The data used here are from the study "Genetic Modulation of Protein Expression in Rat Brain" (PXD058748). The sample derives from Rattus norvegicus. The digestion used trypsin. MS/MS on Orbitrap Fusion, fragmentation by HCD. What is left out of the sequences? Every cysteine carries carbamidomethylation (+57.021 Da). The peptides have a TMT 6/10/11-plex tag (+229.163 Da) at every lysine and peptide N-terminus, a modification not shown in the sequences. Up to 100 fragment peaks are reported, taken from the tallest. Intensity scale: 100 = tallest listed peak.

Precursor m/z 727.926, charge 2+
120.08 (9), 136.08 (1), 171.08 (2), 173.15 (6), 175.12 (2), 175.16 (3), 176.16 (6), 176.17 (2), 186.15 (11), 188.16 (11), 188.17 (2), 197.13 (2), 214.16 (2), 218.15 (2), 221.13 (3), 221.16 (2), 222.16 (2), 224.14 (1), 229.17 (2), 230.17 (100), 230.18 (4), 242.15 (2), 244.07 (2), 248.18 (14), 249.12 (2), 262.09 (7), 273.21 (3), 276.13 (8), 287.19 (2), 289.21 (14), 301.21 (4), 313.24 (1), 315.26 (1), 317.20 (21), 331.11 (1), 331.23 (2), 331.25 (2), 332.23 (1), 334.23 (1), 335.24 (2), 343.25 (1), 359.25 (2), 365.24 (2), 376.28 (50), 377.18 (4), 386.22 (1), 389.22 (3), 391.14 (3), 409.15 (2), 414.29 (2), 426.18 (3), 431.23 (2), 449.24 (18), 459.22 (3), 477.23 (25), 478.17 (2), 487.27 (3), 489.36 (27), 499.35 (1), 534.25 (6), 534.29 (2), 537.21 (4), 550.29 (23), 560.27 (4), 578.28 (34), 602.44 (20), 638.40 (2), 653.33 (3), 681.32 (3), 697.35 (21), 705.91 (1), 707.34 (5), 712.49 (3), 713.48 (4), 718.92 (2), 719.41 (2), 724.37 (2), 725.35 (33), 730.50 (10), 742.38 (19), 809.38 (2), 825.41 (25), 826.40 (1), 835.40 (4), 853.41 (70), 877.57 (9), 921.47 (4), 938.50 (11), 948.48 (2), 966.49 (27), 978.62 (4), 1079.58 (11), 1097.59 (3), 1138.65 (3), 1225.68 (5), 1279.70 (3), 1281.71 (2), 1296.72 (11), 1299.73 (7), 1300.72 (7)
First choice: SCTFQLLK [99%]
Mods: only the fixed ones
Observed mass: 1453.837 Da
Assigned peaks: imm(F) at 120.08, QL-CO internal at 214.16, TF-CO internal at 221.13, tag ion at 230.17, QL internal at 242.15, CT-H2O internal at 244.07, TF internal at 249.12, CT internal at 262.09, FQ internal at 276.13, a1 at 289.21, b1 at 317.20, y1-NH3 at 359.25, y1 at 376.28, TFQ internal at 377.18, FQL internal at 389.22, CTF-H2O internal at 391.14, CTF internal at 409.15, a2 at 449.24, b2-H2O at 459.22, b2 at 477.23, y2 at 489.36, CTFQ internal at 537.21, a3 at 550.29, b3-H2O at 560.27, b3 at 578.28, y3 at 602.44, a4 at 697.35, b4-H2O at 707.34, y4-H2O at 712.49, y4-NH3 at 713.48, prec-H2O(2+) at 718.92, prec-NH3(2+) at 719.41, b4 at 725.35, y4 at 730.50, a5 at 825.41, b5-H2O at 835.40, b5 at 853.41, y5 at 877.57, a6 at 938.50, b6-H2O at 948.48, b6 at 966.49, y6 at 978.62, b7 at 1079.58, y7 at 1138.65